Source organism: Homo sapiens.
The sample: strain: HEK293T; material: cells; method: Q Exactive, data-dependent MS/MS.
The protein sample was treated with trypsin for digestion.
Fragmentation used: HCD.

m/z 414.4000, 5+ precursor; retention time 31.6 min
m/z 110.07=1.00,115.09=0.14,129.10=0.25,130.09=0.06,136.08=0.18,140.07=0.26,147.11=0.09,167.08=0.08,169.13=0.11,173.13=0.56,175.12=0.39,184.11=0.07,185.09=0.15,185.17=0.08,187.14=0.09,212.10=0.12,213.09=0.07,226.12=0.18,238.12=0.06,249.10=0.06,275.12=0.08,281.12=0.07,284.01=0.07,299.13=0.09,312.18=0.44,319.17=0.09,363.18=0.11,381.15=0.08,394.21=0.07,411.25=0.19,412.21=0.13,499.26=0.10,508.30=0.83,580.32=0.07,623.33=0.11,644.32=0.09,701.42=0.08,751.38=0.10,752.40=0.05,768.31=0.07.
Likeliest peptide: QTSIPQ(+0.98)HHSYHQDPVHR
Confidence in the match: moderate
Runners-up: QTSIPQHHSYHQDPVHR isolated at M+1 [very weak]; QTSIPQHHSYHQ(+0.98)DPVHR [very weak]
Species: Homo sapiens
Peak identities for the leading candidate: {"immonium H": 110.07, "y4": 508.30, "y2": 312.18, "y1": 175.12, "y3": 411.25, "immonium Y": 136.08, "b2-H2O": 212.10, "y5": 623.33, "y6": 751.38, "b3-H2O": 299.13, "internal HQD": 381.15, "internal HH": 275.12, "b2-NH3": 213.09}